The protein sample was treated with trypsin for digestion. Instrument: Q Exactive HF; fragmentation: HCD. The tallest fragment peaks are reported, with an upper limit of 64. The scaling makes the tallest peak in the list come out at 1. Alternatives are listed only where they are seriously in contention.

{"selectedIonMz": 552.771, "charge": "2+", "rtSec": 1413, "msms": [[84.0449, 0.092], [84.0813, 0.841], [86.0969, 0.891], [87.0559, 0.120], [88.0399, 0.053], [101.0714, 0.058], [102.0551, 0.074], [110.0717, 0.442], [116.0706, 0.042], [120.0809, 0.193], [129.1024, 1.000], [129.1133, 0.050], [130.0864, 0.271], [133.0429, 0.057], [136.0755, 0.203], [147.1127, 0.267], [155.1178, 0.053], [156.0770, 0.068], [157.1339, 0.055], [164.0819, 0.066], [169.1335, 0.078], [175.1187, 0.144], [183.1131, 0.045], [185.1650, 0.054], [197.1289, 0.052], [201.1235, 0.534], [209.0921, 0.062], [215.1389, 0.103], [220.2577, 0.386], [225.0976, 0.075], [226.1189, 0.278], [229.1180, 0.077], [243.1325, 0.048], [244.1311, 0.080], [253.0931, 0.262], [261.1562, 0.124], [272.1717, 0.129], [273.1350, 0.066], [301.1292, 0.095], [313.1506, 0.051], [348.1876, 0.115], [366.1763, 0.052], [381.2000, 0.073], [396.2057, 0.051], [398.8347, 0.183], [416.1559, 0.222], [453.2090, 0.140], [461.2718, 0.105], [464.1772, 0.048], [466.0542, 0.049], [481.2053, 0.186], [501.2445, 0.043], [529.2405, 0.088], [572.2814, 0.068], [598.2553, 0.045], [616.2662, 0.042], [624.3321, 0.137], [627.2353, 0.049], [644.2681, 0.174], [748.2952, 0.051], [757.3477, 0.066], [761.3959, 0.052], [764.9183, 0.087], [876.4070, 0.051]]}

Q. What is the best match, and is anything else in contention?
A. N(deam)LDHYLSNK (confidence 95%)

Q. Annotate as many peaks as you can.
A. 129.1024 is y1-H2O, 86.0969 is imm(L/I), 84.0813 is imm(K-NH3), 201.1235 is a2, 110.0717 is imm(H), 130.0864 is y1-NH3, 147.1127 is y1, 253.0931 is DH internal, 416.1559 is DHY internal, 136.0755 is imm(Y), 481.2053 is b4, 644.2681 is b5, 453.2090 is a4, 624.3321 is y5, 261.1562 is y2, 87.0559 is imm(N), 348.1876 is y3, 461.2718 is y4, 301.1292 is HY internal, 529.2405 is LDHY internal, 244.1311 is y2-NH3, 229.1180 is b2, 225.0976 is DH-CO internal, 381.2000 is y6 2+, 757.3477 is b6, 273.1350 is HY-CO internal, 88.0399 is a1, 366.1763 is LDH internal, 761.3959 is y6, 627.2353 is b5-NH3, 464.1772 is b4-NH3, 501.2445 is HYLS internal

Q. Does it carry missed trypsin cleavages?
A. Zero.